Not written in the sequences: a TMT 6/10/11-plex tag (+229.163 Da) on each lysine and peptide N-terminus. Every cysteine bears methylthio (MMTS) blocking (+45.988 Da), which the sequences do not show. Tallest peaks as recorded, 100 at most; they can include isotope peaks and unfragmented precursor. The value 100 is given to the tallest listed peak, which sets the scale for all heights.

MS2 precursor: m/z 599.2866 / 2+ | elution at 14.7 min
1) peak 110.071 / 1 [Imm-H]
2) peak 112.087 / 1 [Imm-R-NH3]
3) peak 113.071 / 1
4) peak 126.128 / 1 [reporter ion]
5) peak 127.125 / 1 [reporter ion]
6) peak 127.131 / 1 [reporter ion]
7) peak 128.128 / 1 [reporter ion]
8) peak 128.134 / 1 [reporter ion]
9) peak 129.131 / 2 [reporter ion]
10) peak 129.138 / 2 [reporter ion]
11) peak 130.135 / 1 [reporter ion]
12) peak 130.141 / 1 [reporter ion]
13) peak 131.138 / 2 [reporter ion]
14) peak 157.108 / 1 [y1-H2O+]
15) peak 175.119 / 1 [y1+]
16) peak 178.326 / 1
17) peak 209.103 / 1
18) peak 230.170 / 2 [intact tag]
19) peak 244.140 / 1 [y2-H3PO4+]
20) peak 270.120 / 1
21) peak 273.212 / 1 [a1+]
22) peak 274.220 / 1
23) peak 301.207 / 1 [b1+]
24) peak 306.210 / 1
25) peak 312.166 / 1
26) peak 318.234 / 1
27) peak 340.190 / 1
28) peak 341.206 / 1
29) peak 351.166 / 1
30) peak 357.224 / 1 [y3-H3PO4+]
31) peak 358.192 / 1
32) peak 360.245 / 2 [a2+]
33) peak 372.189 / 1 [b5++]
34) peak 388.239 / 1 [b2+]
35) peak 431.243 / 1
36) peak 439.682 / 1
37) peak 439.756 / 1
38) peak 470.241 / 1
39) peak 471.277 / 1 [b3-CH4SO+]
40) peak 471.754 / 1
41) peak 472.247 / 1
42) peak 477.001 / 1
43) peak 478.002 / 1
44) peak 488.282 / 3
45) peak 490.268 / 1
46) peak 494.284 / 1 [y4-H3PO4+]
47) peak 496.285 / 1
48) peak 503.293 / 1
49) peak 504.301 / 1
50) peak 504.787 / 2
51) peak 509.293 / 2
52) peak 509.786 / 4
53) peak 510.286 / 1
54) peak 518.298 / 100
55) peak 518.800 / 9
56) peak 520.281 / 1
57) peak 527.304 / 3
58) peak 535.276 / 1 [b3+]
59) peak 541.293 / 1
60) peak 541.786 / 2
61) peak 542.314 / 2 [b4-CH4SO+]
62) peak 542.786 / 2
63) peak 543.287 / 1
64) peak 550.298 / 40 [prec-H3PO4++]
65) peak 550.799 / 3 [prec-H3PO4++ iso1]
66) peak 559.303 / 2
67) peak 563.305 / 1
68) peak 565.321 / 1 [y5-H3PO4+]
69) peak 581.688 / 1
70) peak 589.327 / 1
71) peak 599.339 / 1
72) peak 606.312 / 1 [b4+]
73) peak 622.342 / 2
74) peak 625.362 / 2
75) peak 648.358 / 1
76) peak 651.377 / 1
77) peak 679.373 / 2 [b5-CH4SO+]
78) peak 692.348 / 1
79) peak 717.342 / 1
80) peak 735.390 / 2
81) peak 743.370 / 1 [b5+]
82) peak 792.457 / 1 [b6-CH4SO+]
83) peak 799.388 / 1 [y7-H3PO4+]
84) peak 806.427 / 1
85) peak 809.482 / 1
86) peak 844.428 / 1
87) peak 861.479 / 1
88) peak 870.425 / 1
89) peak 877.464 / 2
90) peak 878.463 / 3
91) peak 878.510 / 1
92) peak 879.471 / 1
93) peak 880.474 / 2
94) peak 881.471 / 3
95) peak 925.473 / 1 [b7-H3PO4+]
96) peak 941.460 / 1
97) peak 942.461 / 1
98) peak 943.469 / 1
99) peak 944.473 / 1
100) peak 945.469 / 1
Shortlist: {"ASM(ox)AHIS(ph)R": 0.65, "AS(ph)M(ox)AHISR": 0.25}
Same sequence; the site is what is uncertain.
Species: Mus musculus; Precursor neutral mass: 1196.559 Da

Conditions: Source organism: Mus musculus. Sample conditions: strain: C57BL/6J; material: quadriceps muscle; extract: TiO2 phosphopeptide enrichment (acetyl-lysine flow-through); sex: male; mixed groups: young, aged, aged + Corylin, pooled reference. The protein sample was treated with trypsin for digestion. Mass spectrometer used: Orbitrap Fusion Lumos.